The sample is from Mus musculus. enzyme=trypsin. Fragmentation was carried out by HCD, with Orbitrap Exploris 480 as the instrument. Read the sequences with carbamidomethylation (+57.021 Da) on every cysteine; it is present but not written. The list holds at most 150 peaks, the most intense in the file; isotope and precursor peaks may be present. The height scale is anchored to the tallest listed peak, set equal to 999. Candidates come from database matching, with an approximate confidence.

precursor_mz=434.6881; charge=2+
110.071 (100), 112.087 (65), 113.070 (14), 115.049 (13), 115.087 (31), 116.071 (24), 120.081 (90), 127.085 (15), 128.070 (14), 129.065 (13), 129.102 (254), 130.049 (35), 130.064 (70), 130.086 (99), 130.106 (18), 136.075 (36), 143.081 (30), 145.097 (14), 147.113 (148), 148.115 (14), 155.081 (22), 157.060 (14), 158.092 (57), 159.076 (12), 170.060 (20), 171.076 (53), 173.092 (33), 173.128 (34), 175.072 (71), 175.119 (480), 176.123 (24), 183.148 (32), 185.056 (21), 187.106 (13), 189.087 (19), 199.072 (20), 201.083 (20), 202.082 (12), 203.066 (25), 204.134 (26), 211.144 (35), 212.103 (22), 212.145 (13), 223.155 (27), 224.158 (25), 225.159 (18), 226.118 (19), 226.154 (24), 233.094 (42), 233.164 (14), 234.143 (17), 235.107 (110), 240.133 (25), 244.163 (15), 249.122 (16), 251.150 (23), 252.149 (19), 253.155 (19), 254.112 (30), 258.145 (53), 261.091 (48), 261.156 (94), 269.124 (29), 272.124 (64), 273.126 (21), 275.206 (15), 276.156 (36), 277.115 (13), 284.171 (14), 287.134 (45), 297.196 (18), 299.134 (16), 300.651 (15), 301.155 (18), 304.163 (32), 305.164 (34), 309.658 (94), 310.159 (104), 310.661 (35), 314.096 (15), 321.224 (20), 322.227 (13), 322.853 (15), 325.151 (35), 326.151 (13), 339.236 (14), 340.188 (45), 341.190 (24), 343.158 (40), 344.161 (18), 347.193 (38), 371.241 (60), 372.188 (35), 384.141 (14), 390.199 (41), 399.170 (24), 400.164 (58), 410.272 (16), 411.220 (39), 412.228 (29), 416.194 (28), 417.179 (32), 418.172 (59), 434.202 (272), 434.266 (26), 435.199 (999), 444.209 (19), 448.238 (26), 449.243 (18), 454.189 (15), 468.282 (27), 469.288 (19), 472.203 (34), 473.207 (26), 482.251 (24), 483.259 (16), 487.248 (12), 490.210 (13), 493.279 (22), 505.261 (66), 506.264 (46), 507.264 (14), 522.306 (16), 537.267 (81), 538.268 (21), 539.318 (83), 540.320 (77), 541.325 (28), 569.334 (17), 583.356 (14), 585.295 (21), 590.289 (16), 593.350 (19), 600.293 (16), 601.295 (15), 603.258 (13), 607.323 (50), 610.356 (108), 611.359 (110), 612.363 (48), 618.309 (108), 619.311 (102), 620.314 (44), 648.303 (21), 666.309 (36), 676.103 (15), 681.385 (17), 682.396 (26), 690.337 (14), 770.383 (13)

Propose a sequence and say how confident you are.
DSEFEGGK
Certainty: 0.99
Runners-up: none in contention

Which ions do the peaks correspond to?
129.102	y1-H2O
147.113	y1
130.086	y1-NH3
261.156	y3
120.081	Imm-F
537.267	y5
175.072	a2
390.199	y4
666.309	y6
372.188	y4-H2O
204.134	y2
203.066	b2
648.303	y6-H2O
538.268	y5 isotope
185.056	b2-H2O
314.096	b3-H2O
148.115	y1 isotope
187.106	y2-NH3

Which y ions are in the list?
y1, y2, y3, y4, y5 and y6.